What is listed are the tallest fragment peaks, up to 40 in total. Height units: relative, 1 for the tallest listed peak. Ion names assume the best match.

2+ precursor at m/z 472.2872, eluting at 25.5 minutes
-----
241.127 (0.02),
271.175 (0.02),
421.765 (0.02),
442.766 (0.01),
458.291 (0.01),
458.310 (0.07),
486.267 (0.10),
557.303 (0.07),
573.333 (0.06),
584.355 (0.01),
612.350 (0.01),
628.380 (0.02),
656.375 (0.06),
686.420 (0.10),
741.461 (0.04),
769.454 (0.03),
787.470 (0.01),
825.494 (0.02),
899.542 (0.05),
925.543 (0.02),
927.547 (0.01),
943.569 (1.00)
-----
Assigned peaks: 943.569: prec, 686.420: y6, 486.267: b4, 557.303: b5, 458.310: y4, 656.375: b6, 573.333: y5, 741.461: a7, 769.454: b7, 628.380: a6, 271.175: y2-17, 825.494: y7-17, 241.127: b2-17, 421.765: y7^2
Possible peptides:
1. TRLDAVLR - very high
Modified residues: none; Calculated monoisotopic mass: 942.5611 Da; Error: -1.3 ppm; Cleavages seen: 7 of 7; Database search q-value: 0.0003; Source protein: ABC transporter, ATP-binding protein cydC (cydC, A0A0H3C4M4); Position in protein: 313-320; Species: Caulobacter vibrioides; Order not fixed by the main ion series: none

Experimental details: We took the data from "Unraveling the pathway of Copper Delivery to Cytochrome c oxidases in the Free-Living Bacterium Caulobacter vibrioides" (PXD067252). Organism: Caulobacter vibrioides NA1000. Experimental condition: strain: NA1000; material: whole cells. Proteins were cut into peptides with trypsin. Instrument used: timsTOF Pro.